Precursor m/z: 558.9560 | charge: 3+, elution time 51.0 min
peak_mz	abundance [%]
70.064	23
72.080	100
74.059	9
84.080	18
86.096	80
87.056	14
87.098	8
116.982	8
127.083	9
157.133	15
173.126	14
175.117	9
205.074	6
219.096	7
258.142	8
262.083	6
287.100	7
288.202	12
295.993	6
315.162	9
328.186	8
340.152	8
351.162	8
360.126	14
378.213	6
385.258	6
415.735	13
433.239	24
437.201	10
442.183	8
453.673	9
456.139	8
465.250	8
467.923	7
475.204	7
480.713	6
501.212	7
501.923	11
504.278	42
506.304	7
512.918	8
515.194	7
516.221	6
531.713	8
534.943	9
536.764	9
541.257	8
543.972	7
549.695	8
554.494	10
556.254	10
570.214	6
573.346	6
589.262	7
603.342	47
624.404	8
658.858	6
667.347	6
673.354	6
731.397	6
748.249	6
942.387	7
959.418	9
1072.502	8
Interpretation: AGAIC(cam)TVDGNLVAGTQK
Estimated confidence: 0.90
Explained intensity: 50%
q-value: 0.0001
Taxon: Haloferax mediterranei
Order not shown by the fragments: A1-G9, G14-Q16
Peak labels:
  72.080 immonium V
  86.096 immonium L/I
  603.342 y6
  504.278 y5
  433.239 y4
  84.080 immonium K-NH3
  87.056 immonium N
  415.735 y8++
  556.254 b6-H2O
  74.059 y1++
  959.418 b10
  87.098 immonium L/I iso1
  1072.502 b11
  258.142 y2-NH3
  942.387 b10-NH3
  262.083 C(cam)T internal

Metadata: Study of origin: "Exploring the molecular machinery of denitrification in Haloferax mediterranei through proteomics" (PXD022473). This one is from Haloferax mediterranei ATCC 33500. Experimental condition: strain: R-4 (ATCC 33500); material: membrane fraction (detergent micelles); genotype: wild type; treatment: anaerobic with 50 mM nitrate (denitrifying); time: 6 days anaerobic incubation; medium: 20% salt water with 0.5% yeast extract; extract: Triton X-100 solubilised membrane proteins; method: reversed-phase peptide LC, positive ESI QTOF, Auto MS/MS. Digestion protease: trypsin. The data were collected using CID fragmentation.